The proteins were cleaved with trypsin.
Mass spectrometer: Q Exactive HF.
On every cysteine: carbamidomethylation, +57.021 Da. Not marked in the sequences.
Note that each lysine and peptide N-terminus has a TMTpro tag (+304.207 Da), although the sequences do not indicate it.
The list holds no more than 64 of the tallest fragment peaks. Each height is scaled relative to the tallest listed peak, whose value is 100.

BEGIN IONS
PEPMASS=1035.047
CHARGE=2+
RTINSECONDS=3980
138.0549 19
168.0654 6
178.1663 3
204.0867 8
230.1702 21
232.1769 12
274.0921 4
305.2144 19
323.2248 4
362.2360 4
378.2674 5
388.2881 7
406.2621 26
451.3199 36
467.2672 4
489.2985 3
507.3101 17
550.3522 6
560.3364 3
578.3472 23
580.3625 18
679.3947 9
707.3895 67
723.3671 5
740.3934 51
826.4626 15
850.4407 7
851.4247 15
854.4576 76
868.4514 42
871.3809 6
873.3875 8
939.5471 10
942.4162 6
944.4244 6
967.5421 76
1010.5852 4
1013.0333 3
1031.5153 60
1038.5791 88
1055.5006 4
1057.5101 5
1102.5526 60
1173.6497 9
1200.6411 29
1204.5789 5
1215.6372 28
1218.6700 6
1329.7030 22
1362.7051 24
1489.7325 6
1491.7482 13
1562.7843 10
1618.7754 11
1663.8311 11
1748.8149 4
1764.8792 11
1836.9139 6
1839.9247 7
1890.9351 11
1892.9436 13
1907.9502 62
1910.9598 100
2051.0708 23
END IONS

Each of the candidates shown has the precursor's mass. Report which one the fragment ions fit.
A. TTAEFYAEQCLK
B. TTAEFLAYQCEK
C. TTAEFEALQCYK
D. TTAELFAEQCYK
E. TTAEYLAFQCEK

TTAEFLAYQCEK, listed as B. The number of matched b and y ions is 12 for A, 21 for B, 12 for C, 14 for D and 15 for E.

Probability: 0.99
Assignments: 305.2144 (cleaved tag), 378.2674 (a_1), 406.2621 (b_1), 451.3199 (y_1), 489.2985 (b_2-H2O), 507.3101 (b_2), 550.3522 (a_3), 560.3364 (b_3-H2O), 578.3472 (b_3), 580.3625 (y_2), 679.3947 (a_4), 707.3895 (b_4), 723.3671 (y_3-NH3), 740.3934 (y_3), 826.4626 (a_5), 850.4407 (y_4-H2O), 851.4247 (y_4-NH3), 854.4576 (b_5), 868.4514 (y_4), 939.5471 (a_6), 967.5421 (b_6), 1010.5852 (a_7), 1031.5153 (y_5), 1038.5791 (b_7), 1102.5526 (y_6), 1215.6372 (y_7), 1329.7030 (b_9), 1362.7051 (y_8), 1489.7325 (b_10), 1491.7482 (y_9), 1562.7843 (y_10), 1618.7754 (b_11), 1663.8311 (y_11)